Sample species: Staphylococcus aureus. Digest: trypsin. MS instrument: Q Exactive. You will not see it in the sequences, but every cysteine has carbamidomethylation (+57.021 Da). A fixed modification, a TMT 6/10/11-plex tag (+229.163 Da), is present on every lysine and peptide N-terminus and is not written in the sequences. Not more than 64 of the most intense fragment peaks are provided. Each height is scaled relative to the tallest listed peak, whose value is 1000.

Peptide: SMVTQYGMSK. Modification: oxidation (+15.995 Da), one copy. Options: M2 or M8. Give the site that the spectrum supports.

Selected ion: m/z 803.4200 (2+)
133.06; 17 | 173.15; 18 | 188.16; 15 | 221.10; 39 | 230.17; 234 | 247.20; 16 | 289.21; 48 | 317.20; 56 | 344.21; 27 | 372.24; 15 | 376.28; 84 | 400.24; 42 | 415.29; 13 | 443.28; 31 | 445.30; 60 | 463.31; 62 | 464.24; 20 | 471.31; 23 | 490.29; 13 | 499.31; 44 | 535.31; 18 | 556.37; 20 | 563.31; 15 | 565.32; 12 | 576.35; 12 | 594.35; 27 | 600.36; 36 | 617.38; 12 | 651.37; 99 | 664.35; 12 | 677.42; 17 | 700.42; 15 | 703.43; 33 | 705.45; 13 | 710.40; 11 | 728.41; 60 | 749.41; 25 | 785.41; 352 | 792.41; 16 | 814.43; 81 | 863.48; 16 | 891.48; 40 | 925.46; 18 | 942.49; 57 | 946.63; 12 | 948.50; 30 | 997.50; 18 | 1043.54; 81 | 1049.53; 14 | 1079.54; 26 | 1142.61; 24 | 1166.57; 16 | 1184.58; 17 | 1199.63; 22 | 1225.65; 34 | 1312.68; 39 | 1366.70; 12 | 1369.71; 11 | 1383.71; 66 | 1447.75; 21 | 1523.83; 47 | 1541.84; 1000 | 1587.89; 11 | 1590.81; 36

Localization to M2 is in line with y4 at 651.37, y5 at 814.43 and y7 at 1043.54; localization to M8 is not. The modification lies on M2, hence SM(ox)VTQYGMSK.

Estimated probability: 99%
Interpreted peaks: intact tag (230.17); a1 (289.21); b1 (317.20); y1 (376.28); b2-CH4SO (400.24); y2-H2O (445.30); y2 (463.31); b2 (464.24); b3-CH4SO (499.31); a3 (535.31); b3 (563.31); y3 (594.35); b4-CH4SO (600.36); y4 (651.37); b4 (664.35); b5-CH4SO (728.41); b5 (792.41); y5 (814.43); b6-CH4SO (891.48); y6-NH3 (925.46); y6 (942.49); b7-CH4SO (948.50); y7 (1043.54); b8-CH4SO (1079.54); y8 (1142.61); b9-CH4SO (1166.57); y9-CH4SO (1225.65)